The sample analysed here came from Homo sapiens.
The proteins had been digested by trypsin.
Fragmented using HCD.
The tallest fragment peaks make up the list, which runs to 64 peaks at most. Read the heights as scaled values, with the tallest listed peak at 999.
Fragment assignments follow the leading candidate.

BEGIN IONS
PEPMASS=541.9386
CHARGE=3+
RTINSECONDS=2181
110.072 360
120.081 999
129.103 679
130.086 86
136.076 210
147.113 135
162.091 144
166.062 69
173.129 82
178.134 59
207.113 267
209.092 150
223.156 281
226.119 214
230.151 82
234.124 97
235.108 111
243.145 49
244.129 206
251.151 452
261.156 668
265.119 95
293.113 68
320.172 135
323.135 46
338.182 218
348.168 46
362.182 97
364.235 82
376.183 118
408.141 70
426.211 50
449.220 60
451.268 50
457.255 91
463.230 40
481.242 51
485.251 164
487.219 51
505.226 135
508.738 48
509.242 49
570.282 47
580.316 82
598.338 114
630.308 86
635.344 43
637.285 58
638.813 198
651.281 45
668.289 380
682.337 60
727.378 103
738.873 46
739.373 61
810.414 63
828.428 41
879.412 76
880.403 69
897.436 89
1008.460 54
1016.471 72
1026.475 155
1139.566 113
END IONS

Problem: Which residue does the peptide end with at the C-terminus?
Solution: It is lysine (K).

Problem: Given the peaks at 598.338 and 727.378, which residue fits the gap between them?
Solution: For a gap of 129.040, the match is glutamate (E), with residue mass 129.043.

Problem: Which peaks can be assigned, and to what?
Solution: y_1 +K = 147.113 | y_2 +N = 261.156 | y_3 +D = 376.183 | y_4 +E = 505.226 | y_5 +Y = 668.289 | y_7 +TK = 897.436 | y_7(2+) = 449.220 | y_8 +E = 1026.475 | y_9 +I = 1139.566 | y_9(2+) = 570.282 | y_10(2+) +H = 638.813 | y_10(3+) = 426.211 | y_12(2+) +SI = 738.873 | b_2 +FS = 235.108 | b_4 +IH = 485.251 | b_5 +I = 598.338 | b_6 +E = 727.378 | b_7 +T = 828.428 | b_11(2+) = 682.337 | y_1-H2O = 129.103 | y_1-NH3 = 130.086 | y_2-H2O = 243.145 | y_2-NH3 = 244.129 | y_4-H2O = 487.219 | y_7-NH3 = 880.403 | y_8-H2O = 1008.460 | b_4-H2O(2+) = 234.124 | b_7-H2O = 810.414 | a_2 = 207.113 | a_4 = 457.255 | int. IH-CO = 223.156 | int. TK = 230.151 | int. IH = 251.151 | int. YE-CO = 265.119 | int. YE = 293.113 | int. SIH-H2O = 320.172 | int. SIH = 338.182 | int. IHI = 364.235 | int. YED = 408.141 | int. SIHI = 451.268 | int. HIET = 481.242 | imm(H) = 110.072 | imm(F) = 120.081 | imm(Y) = 136.076 | y_12(2+)+i = 739.373

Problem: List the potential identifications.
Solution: FSIHIETKYEDNK
Confidence: almost certain, 99%
Competing matches: none close